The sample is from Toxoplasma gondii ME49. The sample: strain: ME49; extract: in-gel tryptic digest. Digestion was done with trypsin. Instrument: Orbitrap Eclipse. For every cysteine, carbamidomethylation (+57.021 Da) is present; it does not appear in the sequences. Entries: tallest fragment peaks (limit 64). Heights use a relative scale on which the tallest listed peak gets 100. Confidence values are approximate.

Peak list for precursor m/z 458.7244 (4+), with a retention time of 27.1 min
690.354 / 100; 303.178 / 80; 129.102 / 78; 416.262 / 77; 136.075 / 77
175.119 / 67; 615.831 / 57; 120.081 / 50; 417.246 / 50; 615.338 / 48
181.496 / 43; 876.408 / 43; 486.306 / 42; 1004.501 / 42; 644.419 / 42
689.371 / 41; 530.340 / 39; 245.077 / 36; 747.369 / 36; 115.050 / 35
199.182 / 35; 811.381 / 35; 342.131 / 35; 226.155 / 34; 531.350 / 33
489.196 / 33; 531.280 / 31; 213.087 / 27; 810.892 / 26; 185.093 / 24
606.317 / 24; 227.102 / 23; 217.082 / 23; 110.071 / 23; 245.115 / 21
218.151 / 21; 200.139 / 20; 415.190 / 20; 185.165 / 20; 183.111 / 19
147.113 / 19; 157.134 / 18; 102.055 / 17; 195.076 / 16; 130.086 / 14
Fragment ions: 102.055 -> immonium E; 115.050 -> b2; 120.081 -> immonium F; 175.119 -> y1; 303.178 -> y2; 342.131 -> internal PDE; 416.262 -> y3; 489.196 -> internal PDEF; 531.280 -> y4; 606.317 -> y10-H2O++; 615.338 -> y10++; 747.369 -> y6; 810.892 -> y13++; 876.408 -> y7; 1004.501 -> y8
Candidates, best first:
- GGPDEFPKKESEDLQR [0.99]
Chemical formula: C78H122N22O29 | Calculated mass: 1830.8748 Da | Intensity explained: 38% | Bonds covered: 10 of 15 | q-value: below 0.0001 | Source protein: Transmembrane protein (TGME49_253370, S8GTD8) | Residues: 1252-1267